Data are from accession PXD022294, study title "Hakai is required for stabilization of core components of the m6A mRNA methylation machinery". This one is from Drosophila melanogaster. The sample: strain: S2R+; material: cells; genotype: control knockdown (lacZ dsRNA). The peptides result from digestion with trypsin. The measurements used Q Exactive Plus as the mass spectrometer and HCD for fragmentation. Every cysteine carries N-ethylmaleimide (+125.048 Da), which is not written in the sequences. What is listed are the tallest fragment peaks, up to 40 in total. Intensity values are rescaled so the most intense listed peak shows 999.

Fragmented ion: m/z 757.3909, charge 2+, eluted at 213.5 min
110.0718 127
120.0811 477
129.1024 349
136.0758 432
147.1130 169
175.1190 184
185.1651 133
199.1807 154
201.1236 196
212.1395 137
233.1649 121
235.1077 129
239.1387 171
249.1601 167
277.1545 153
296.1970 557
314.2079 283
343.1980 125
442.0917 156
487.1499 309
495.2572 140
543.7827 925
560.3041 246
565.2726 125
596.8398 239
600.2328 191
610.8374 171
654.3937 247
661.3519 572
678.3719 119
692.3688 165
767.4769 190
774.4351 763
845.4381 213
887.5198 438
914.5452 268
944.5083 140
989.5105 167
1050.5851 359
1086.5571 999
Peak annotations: 120.0811: immonium F, 129.1024: y1-H2O, 487.1499: b3, 914.5452: y8, 654.3937: y6, 600.2328: b4, 767.4769: y7, 147.1130: y1, 110.0718: immonium H
Peptide matches:
1. CEEIFLGSLLHK: 90%
PTMs: only the fixed ones
Matched intensity: 21%
Cleavages seen: 5 of 11
Neutral mass: 1512.767 Da
Order taken from the database: C1-E3, G7-H11